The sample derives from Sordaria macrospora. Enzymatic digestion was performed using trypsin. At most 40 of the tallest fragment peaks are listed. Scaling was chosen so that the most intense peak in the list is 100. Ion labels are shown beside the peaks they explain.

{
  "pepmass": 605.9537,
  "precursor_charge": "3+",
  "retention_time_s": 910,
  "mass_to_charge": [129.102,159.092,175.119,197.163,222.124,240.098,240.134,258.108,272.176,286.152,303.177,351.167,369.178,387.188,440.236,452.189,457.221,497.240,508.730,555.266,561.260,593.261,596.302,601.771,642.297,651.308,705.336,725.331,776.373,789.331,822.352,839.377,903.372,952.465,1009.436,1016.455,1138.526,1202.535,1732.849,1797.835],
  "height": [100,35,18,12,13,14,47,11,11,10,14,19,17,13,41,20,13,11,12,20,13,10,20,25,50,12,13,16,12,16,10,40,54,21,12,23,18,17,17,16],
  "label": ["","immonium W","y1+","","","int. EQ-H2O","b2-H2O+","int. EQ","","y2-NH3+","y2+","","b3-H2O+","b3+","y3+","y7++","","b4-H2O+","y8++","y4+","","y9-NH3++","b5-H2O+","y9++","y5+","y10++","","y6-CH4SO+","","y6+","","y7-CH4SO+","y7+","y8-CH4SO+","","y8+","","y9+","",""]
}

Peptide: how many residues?
The peptide has 14 residues.

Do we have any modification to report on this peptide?
Yes, namely oxidation on M9.

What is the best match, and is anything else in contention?
EKEQVWLNM(+15.99)SDHQR (prob. 99%)

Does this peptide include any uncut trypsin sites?
1, on the C-terminal side of K2.

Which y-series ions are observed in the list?
y1, y2, y3, y4, y5, y6, y7, y8, y9 and y10.

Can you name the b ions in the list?
b3.